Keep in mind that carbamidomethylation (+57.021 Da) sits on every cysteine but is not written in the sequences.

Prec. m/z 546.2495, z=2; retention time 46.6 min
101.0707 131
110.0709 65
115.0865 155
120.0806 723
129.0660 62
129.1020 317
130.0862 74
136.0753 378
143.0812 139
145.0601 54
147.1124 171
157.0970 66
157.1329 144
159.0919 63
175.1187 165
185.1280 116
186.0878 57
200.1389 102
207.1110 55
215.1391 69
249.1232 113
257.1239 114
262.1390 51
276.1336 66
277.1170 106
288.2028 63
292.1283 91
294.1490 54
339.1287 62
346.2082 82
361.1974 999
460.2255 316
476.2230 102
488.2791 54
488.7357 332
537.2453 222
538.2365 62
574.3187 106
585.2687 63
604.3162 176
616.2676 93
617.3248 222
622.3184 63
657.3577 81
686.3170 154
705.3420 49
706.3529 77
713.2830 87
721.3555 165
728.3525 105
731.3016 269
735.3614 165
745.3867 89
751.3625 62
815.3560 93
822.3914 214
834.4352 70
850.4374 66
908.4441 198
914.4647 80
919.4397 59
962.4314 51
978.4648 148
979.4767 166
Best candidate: DGPSMKDWR
Confidence in the match: almost certain
Could also be: none in contention
PTMs: none | Calculated mass: 1090.4866 Da | Matched intensity: 35% | Bonds covered: 8 of 8 | Precursor neutral mass: 1090.484 Da | Stretches of unproven order: none
Assignments:
mz,ion
145.0601,a2+
159.0919,imm(W)
175.1187,y1+
294.1490,y4-NH3++
339.1287,b4-H2O+
361.1974,y2+
460.2255,y7++
476.2230,y3+
488.7357,y8++
537.2453,p-H2O++
604.3162,y4+
731.3016,b7+
735.3614,y5+
822.3914,y6+
919.4397,y7+

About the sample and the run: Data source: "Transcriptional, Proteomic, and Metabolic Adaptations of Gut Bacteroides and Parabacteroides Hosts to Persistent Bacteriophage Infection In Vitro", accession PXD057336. Pellets and lyophilized supernatants were lysed in SDS/TEAB, reduced with DTT, alkylated with IAA and trypsin-digested on S-Trap columns. 1D nanoLC-MS/MS ran on a 75 cm C18 column with a 140 min gradient on an Orbitrap Exploris 480, top-15 DDA. Digestion: trypsin. Acquisition details: instrument Orbitrap Exploris 480, fragmentation HCD.